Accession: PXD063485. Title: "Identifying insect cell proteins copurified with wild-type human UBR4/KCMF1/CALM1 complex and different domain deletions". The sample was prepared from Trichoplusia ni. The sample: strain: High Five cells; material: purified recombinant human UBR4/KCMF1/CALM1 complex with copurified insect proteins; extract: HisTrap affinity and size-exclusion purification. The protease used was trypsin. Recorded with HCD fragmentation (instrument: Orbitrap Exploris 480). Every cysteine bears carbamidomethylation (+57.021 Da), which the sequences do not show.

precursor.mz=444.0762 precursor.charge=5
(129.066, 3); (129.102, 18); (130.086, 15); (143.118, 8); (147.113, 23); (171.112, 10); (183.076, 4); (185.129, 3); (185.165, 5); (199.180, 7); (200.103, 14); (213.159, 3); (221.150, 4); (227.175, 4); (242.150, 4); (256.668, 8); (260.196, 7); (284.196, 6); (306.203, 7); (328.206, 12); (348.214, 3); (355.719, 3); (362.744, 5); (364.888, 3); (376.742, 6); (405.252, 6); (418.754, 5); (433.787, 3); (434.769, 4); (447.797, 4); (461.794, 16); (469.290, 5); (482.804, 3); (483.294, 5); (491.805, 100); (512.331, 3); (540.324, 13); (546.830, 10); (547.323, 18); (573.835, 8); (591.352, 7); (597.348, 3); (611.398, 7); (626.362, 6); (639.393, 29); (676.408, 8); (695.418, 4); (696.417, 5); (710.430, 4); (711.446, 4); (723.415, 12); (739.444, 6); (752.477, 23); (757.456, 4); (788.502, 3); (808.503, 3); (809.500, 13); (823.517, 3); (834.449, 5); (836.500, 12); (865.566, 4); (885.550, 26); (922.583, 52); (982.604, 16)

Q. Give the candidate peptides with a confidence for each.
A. AQRLAVLLGLAQPPTRASLLK (99%)

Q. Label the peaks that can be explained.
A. 491.805 -> y_9^2, 922.583 -> b_9, 639.393 -> b_6, 885.550 -> y_8, 147.113 -> y_1, 752.477 -> b_7, 547.323 -> y_10-17^2, 129.102 -> y_1-18, 461.794 -> b_9^2, 982.604 -> y_9, 130.086 -> y_1-17, 200.103 -> b_2, 540.324 -> b_5, 328.206 -> y_9^3, 546.830 -> y_10-18^2, 171.112 -> int(AV), 143.118 -> int(AV-28), 676.408 -> y_13^2, 260.196 -> y_2, 199.180 -> int(LL-28), 591.352 -> y_11^2, 611.398 -> a_6, 284.196 -> int(LAV), 626.362 -> int(PTRASL), 376.742 -> b_7^2, 185.165 -> int(VL-28), 469.290 -> b_4, 483.294 -> y_9-17^2, 183.076 -> b_2-17, 865.566 -> b_8, 227.175 -> int(LL), 434.769 -> y_8-17^2, 242.150 -> int(GLA), 512.331 -> a_5, 213.159 -> int(VL), 788.502 -> y_7, 482.804 -> y_9-18^2, 185.129 -> int(LA)

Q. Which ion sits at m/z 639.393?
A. The signal at m/z 639.393 is annotated b_6: the first 6 residues (AQRLAV), charge 1+.

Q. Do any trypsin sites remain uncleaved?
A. Yes: after R3 and R16 (2 in all).

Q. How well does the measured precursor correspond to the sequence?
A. The calculated m/z equals 444.0778; accordingly, the error equals -3.7 ppm.